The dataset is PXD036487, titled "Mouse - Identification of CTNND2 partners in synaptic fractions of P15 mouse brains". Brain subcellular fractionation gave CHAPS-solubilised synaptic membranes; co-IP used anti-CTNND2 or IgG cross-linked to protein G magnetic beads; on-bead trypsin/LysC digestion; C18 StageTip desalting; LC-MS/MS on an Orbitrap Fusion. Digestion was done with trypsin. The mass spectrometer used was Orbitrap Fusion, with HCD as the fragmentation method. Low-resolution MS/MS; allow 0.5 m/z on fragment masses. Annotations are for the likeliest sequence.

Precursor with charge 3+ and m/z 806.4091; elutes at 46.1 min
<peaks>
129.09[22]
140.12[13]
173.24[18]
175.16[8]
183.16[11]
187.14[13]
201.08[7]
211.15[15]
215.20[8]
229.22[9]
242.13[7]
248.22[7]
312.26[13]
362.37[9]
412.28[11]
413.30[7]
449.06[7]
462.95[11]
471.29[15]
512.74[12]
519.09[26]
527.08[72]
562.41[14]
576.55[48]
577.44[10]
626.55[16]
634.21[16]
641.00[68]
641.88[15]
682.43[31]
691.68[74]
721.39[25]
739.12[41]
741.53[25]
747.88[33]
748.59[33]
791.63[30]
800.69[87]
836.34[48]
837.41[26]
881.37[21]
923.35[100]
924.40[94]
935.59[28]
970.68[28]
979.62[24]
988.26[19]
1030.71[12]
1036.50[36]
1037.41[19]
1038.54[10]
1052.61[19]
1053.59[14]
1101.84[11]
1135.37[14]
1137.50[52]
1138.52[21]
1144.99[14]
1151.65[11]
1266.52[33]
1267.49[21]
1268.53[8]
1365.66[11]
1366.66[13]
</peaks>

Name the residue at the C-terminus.
It is arginine (R).

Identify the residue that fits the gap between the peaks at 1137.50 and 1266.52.
Here the gap is 129.02, a match for glutamate (E) with its residue mass of 129.04.

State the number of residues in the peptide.
The peptide is 21 residues long.

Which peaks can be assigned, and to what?
ion	m/z
y8	923.35
precursor-H2O^3	800.69
b12^2	691.68
b9^2	527.08
b11^2	641.00
y10	1137.50
y7	836.34
b10^2	576.55
b13-H2O^2	739.12
y9	1036.50
y11	1266.52
b12-H2O^2	682.43
b14^2	791.63
y7 isotope	837.41
y6	721.39
y10 isotope	1138.52
y11 isotope	1267.49
y9 isotope	1037.41
b9	1052.61
y5	634.21
b3	471.29
y20^2	1144.99
b9 isotope	1053.59
b10	1151.65
y12	1365.66
b8^2	462.95
y1	175.16

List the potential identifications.
  KWRPSIGVQVETISDSDTENR 0.99

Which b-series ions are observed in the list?
b3, b8, b9, b10, b11, b12 and b14.

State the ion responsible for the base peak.
m/z 923.35 is assigned as y8, that is, the last 8 residues (SDSDTENR), charge 1+.

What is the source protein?
Disks large-associated protein 3 (Dlgap3, Q6PFD5), residues 628 to 648.

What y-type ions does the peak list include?
y1, y5, y6, y7, y8, y9, y10, y11, y12 and y20.